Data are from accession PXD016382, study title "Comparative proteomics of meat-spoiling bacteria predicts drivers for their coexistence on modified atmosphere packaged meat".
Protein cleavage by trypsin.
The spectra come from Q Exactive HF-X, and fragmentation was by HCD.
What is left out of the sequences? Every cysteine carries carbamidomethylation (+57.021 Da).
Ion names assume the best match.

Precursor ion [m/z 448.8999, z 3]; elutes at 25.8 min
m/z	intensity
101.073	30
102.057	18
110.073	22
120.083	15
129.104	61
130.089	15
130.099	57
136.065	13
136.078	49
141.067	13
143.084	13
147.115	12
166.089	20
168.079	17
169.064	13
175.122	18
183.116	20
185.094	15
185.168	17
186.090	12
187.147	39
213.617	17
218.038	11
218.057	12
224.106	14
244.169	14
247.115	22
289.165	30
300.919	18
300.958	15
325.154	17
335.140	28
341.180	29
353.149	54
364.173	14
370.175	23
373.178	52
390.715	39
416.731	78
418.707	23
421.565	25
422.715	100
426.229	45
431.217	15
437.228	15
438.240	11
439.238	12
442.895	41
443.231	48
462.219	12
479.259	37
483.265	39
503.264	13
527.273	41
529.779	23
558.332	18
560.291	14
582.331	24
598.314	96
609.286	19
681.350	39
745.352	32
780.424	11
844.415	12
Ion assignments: 101.073 is a1+; 110.073 is immonium H; 168.079 is b2-H2O+; 169.064 is b2-NH3+; 175.122 is y1+; 186.090 is b2+; 213.617 is y3++; 247.115 is VM[Oxidation] internal; 289.165 is y2+; 341.180 is y6-CH4SO++; 364.173 is y6-H2O++; 370.175 is b4-H2O+; 373.178 is y6++; 390.715 is y7-CH4SO++; 422.715 is y7++; 426.229 is y3+; 442.895 is precursor-H2O+++; 443.231 is precursor-NH3+++; 479.259 is y8++; 483.265 is b5-H2O+; 527.273 is y4+; 529.779 is y9++; 582.331 is b6-H2O+; 598.314 is y5+; 681.350 is y6-CH4SO+; 745.352 is y6+; 780.424 is y7-CH4SO+; 844.415 is y7+
Putative peptide: QGTTIVM[Oxidation]ATHNR (prob. 0.99)
Calculated monoisotopic mass: 1343.6616 Da
Error: +12.1 ppm
Backbone bonds with an ion: 10 of 11
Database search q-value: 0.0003
Observed mass: 1343.678 Da
Order not shown by the fragments: Q1-G2